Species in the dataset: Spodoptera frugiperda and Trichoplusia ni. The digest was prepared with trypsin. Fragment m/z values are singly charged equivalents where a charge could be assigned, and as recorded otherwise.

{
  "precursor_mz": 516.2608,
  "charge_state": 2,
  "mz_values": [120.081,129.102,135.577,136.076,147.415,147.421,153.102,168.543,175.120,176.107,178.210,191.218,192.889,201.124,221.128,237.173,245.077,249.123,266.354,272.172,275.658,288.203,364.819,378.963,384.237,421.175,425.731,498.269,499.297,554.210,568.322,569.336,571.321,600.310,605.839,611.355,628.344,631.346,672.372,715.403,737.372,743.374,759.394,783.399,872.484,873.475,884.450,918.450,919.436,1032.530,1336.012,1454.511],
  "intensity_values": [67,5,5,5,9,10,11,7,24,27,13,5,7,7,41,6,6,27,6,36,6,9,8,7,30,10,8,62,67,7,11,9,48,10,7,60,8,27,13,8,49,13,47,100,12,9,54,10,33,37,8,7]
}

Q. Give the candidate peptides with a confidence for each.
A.
#1 FTGDLPEPR [99%]

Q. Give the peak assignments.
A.
- F immonium, 120.081
- y1, 175.120
- a2, 221.128
- b2, 249.123
- y2, 272.172
- b4, 421.175
- y4, 498.269
- y5, 611.355
- y7, 783.399
- y8, 884.450

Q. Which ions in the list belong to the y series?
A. y1, y2, y4, y5, y7 and y8.

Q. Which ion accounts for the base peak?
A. The peak at m/z 783.399 is y7: the last 7 residues (GDLPEPR), charge 1+.

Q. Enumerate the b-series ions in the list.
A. b2 and b4.

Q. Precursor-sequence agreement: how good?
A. The m/z calculates to 516.2615, so the error is -1.3 ppm.